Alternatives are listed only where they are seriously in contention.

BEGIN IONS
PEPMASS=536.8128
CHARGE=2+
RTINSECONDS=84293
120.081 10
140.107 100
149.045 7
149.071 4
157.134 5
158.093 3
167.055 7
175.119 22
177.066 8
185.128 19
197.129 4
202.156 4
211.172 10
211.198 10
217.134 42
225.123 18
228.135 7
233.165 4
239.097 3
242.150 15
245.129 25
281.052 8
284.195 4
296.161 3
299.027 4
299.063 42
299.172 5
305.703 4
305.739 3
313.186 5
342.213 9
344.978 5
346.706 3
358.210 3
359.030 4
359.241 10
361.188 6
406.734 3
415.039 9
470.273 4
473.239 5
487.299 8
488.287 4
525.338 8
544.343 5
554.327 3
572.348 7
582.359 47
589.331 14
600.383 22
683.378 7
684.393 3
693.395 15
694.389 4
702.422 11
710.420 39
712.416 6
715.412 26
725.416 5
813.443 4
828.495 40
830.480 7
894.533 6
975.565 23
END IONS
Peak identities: 120.081 -> imm(F); 158.093 -> y1-NH3; 175.119 -> y1; 217.134 -> a2; 245.129 -> b2; 342.213 -> y2-NH3; 358.210 -> b3; 359.241 -> y2; 470.273 -> y3-NH3; 473.239 -> b4; 487.299 -> y3; 488.287 -> y7²⁺; 600.383 -> y4; 715.412 -> y5; 828.495 -> y6; 975.565 -> y7
Ranking:
#1 PFLDIQK(+56.03)R (fairly high)
Elemental formula: C50H81N13O13
Precursor error: +3.1 ppm
Intensity explained: 33%
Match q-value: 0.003
Organism: Homo sapiens
Neutral mass: 1071.611 Da

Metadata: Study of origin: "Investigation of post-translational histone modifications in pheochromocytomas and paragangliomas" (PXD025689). Sample species: Homo sapiens. Digestion protease: trypsin. Instrument of acquisition: Q Exactive HF.